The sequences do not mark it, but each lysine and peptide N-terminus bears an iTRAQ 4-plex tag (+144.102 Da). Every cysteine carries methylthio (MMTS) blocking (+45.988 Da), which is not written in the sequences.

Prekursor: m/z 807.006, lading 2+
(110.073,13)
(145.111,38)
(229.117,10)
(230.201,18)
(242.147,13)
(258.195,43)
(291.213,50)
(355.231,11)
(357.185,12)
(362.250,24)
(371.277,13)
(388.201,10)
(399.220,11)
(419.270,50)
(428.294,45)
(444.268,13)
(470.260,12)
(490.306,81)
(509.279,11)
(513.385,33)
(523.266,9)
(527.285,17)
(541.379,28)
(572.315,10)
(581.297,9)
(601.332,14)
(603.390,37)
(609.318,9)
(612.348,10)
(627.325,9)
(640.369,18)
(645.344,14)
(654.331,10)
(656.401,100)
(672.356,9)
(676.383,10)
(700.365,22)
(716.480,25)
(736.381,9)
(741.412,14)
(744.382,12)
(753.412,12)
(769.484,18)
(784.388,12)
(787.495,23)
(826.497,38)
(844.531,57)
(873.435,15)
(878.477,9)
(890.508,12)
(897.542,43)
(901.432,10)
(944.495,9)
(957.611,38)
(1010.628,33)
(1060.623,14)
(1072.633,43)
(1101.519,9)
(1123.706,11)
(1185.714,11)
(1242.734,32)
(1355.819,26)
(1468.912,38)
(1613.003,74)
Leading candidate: LLGLDLGALIAGAK [99%]
Modified residues: only the fixed ones
Chemical formula: C69[13C]6H133N17[15N]2O19
Explained intensity: 70%
Cleavages seen: 13 of 13
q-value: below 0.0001
Precursor neutral mass: 1611.997 Da
Stretches of unproven order: none
Peak annotations:
- int(LD), 229.12
- a1, 230.20
- int(LGA), 242.15
- b1, 258.20
- y1, 291.21
- int(LGAL), 355.23
- y2, 362.25
- b2, 371.28
- int(LGLD), 399.22
- y3, 419.27
- b3, 428.29
- y4, 490.31
- a4, 513.39
- b4, 541.38
- y5, 603.39
- b5, 656.40
- y6, 716.48
- b6, 769.48
- y7, 787.50
- b7, 826.50
- y8, 844.53
- b8, 897.54
- y9, 957.61
- b9, 1010.63
- y10, 1072.63
- b10, 1123.71
- y11, 1185.71
- y12, 1242.73
- y13, 1355.82
- precursor, 1613.00

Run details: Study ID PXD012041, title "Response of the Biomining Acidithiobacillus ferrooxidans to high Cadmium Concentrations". This sample is of Acidithiobacillus ferrooxidans ATCC 53993 origin. Experimental condition: strain: ATCC 53993; material: cells; itraq mix: control (114), adapted to 100 mM CdSO4 (115), 60 min shock in 75 mM CdSO4 (116). Digestion enzyme: trypsin. Spectra from TripleTOF 5600.